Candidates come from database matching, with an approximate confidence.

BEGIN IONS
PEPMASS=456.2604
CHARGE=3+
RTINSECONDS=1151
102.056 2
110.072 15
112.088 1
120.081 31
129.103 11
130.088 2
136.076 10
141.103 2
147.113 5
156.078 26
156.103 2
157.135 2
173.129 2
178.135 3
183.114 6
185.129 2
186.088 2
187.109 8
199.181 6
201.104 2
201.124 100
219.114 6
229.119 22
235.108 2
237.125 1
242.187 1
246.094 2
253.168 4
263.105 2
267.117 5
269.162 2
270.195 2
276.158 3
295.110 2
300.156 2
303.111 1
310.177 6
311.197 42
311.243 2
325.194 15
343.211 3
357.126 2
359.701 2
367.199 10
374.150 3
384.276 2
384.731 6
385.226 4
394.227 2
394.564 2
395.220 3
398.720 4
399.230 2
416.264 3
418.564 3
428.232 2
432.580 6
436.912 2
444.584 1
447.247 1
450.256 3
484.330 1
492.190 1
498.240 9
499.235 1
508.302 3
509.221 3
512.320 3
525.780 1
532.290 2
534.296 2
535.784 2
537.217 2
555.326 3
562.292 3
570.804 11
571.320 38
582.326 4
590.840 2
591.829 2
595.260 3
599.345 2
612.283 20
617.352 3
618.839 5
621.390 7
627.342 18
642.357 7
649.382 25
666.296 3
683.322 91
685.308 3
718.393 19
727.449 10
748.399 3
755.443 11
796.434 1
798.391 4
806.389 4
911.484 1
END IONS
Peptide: LIREHFDLRPA
Match probability: 99%
Modified residues: none
Formula: C62H99N19O16
Calculated monoisotopic mass: 1365.7517 Da
Error: +5.6 ppm
Protein match: S-adenosylmethionine synthase (metK, A0A1M6I210)
Position in protein: 340-350
Peptide ends: one end was not made by the enzyme
Residues the ladder does not order: R3-E4, P10-A11
Marked peaks: 571.320: y5; 120.081: Imm-F; 649.382: b5; 718.393: y6; 627.342: y10(2+); 325.194: b5(2+); 110.072: Imm-H; 570.804: y9(2+); 187.109: y2; 621.390: a5; 199.181: a2; 618.839: y10-NH3(2+); 582.326: b9-NH3(2+); 398.720: b6(2+); 343.211: y3; 450.256: parent-H2O(3+); 562.292: y9-NH3(2+); 512.320: b4; 418.564: y10(3+); 359.701: y6(2+); 428.232: y7(2+); 532.290: int FDLR; 102.056: Imm-E; 590.840: b9(2+); 112.088: Imm-R-NH3; 911.484: b7; 484.330: a4; 796.434: b6

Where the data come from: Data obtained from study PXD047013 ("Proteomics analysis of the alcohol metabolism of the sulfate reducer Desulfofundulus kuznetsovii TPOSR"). The sample was taken from Desulfofundulus sp. TPOSR. Sample conditions: strain: TPOSR (DSM 110707); genome: GCF_011393055.1; material: cells; treatment: methanol (20 mM) as electron donor; time: mid-exponential phase. The proteins underwent trypsin digestion. The instrument was Orbitrap Exploris 480, and the fragmentation method was HCD.